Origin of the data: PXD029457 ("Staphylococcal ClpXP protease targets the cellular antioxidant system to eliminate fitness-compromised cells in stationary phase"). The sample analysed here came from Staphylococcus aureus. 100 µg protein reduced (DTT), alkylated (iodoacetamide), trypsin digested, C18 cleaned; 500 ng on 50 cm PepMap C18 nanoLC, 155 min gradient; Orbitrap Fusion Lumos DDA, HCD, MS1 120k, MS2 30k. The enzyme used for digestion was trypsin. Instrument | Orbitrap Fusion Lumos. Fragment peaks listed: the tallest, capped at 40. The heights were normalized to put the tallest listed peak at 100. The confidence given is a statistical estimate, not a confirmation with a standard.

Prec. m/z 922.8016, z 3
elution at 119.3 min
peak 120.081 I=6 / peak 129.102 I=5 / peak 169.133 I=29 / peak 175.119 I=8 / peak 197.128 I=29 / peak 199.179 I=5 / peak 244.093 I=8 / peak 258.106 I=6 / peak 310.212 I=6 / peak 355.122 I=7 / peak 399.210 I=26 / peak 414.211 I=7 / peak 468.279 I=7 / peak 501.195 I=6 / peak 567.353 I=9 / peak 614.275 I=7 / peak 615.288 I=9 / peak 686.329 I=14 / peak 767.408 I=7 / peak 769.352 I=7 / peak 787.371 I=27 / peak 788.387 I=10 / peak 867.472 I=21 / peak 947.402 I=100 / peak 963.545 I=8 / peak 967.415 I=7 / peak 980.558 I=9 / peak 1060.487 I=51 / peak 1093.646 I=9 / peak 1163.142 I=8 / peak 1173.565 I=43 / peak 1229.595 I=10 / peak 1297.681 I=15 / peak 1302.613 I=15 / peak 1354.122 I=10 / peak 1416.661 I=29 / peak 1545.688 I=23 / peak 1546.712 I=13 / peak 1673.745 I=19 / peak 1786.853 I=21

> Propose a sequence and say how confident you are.
1. PVLTGVNWLIQENELIC[Carbamidomethyl]TATDSHR [99%]

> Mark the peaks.
175.12 (y1), 399.21 (y3), 615.29 (y5), 686.33 (y6), 787.37 (y7), 947.40 (y8), 1060.49 (y9), 1173.57 (y10), 1302.61 (y11), 1416.66 (y12), 1545.69 (y13), 1673.75 (y14), 1786.85 (y15), 197.13 (b2), 310.21 (b3), 468.28 (b5), 567.35 (b6), 867.47 (b8), 980.56 (b9), 1093.65 (b10), 769.35 (y7-H2O), 963.55 (b9-NH3), 169.13 (a2), 244.09 (int. EN), 414.21 (int. NWL), 501.20 (int. QENE)

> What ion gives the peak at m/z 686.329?
Assignment for m/z 686.329: y6, i.e. the last 6 residues (ATDSHR), charge 1+.